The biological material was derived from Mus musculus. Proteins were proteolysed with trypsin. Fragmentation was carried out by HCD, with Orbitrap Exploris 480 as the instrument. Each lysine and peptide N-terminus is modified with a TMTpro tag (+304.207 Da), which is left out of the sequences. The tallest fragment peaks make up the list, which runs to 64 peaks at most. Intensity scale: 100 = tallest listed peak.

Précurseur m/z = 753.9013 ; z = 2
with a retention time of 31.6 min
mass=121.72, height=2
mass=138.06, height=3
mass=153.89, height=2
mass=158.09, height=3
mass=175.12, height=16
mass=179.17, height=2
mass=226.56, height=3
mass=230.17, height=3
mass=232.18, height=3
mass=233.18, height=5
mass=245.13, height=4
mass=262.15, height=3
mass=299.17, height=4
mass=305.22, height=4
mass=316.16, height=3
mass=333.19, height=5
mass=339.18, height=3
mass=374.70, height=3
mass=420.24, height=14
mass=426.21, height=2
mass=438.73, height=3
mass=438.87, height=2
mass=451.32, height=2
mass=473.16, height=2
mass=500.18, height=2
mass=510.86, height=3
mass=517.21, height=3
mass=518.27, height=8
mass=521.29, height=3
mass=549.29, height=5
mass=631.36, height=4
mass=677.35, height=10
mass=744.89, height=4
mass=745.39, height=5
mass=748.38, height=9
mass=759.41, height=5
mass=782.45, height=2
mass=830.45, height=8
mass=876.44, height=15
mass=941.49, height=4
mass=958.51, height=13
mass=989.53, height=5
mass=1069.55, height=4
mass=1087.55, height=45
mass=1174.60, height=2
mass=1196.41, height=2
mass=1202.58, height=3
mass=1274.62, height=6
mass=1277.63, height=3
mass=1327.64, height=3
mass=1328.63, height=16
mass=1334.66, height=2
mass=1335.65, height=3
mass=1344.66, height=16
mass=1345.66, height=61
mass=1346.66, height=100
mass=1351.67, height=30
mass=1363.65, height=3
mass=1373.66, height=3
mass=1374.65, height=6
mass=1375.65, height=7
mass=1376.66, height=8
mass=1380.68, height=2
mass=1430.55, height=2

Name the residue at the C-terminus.
Arginine [R].

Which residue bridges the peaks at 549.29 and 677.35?
The match is glutamine (Q): gap 128.06, residue mass 128.06.

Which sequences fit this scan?
DEQAQLGQASR (prob. 99%)

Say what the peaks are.
y1-NH3: 158.09
y1: 175.12
y2-NH3: 245.13
y2: 262.15
internal-QLG: 299.17
whole tag: 305.22
y3-NH3: 316.16
y3: 333.19
b1: 420.24
y5: 518.27
a2: 521.29
b2: 549.29
y6: 631.36
b3: 677.35
precursor-H2O 2+: 744.89
precursor-NH3 2+: 745.39
b4: 748.38
y7: 759.41
y8: 830.45
b5: 876.44
y9-NH3: 941.49
y9: 958.51
b6: 989.53
y10-H2O: 1069.55
y10: 1087.55
b8: 1174.60